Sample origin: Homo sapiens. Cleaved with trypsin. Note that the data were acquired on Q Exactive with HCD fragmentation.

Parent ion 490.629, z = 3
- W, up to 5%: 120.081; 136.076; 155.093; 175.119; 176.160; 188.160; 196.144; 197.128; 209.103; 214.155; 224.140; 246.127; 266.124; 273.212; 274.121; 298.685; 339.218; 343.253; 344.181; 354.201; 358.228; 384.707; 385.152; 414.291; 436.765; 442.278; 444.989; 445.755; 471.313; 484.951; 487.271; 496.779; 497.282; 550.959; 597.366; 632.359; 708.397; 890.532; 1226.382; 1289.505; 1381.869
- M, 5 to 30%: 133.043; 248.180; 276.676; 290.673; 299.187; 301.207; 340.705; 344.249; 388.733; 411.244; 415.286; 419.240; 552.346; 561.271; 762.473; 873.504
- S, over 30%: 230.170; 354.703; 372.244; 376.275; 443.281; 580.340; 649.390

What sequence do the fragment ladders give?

For precursor m/z 490.629 and charge 3+: neutral mass 1468.865 Da.

From the C-terminus, the y series, with water plus one proton (19.018) as its origin:
y1 376.275: +357.257 = K(+229.16)
y3 649.390: +273.115 = a gap, perhaps C(+57.02) + L/I, or S + W
y4 762.473: +113.083 = L/I
y5 890.532: +128.059 = Q
Step from the final y ion to the whole peptide (MH+): 579.34 = an unresolved gap

From the N-terminus, the b series, with one proton (1.007) as its origin:
b1 301.207: +300.200 = A with the terminal +229.16
b2 372.244: +71.037 = A
b3 443.281: +71.037 = A
b4 580.340: +137.059 = H
b5 708.397: +128.057 = Q

Reading, N- to C-terminus: [TMT6plex]-AAAHQL[273.115 Da]K[TMT6plex] (unresolved stretches are given as masses). L is written for L/I.

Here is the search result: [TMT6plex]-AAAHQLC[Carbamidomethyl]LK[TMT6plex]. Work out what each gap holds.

The gap of 273.115 is C[Carbamidomethyl]L, calculated 273.115.
The whole peptide comes to 1468.859 Da, against 1468.865 measured.

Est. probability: 0.99
Fragment annotation:
m/z 376.275: y(1)
m/z 649.390: y(3)
m/z 762.473: y(4)
m/z 890.532: y(5)
m/z 301.207: b(1)
m/z 372.244: b(2)
m/z 443.281: b(3)
m/z 580.340: b(4)
m/z 290.673: b(4)^2+
m/z 708.397: b(5)
m/z 354.703: b(5)^2+
m/z 411.244: b(6)^2+
m/z 632.359: y(3)-NH3
m/z 873.504: y(5)-NH3
m/z 273.212: a(1)
m/z 344.249: a(2)
m/z 415.286: a(3)
m/z 552.346: a(4)
m/z 484.951: p-NH3^3+
m/z 209.103: int(AH)
m/z 246.127: int(LC[Carbamidomethyl]-CO)
m/z 266.124: int(HQ)
m/z 274.121: int(LC[Carbamidomethyl])
m/z 133.043: immonium C(cam)
m/z 230.170: intact tag